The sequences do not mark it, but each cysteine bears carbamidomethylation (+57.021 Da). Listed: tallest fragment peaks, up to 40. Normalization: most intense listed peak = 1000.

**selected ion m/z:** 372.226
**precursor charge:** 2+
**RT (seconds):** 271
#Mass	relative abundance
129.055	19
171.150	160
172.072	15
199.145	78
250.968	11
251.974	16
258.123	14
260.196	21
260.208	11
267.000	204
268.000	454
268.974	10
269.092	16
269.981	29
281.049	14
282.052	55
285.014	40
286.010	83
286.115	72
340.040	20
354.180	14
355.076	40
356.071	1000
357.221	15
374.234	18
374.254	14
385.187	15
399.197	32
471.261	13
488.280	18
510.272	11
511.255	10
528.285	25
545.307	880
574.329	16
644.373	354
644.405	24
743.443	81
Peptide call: VVGNNLK [confident]
Modifications: none
Monoisotopic mass: 742.4337 Da
Backbone bonds with an ion: 5 of 6
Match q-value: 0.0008
Neutral mass: 742.437 Da
Order not shown by the fragments: L6-K7
Fragment annotation: 171.150: a2, 199.145: b2, 260.196: y2, 286.115: int. GNN, 374.234: y3, 399.197: int. GNNL, 471.261: y4-NH3, 488.280: y4, 528.285: y5-NH3, 545.307: y5, 644.373: y6, 743.443: precursor

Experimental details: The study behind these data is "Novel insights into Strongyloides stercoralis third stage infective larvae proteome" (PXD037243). This sample is of Strongyloides stercoralis origin. The sample: material: infective third-stage larvae (iL3); time: 3 days agar plate culture; extract: RapiGest SF in TEAB lysate, tryptic digest. The proteins had been digested by trypsin. Spectrometer: TripleTOF 5600.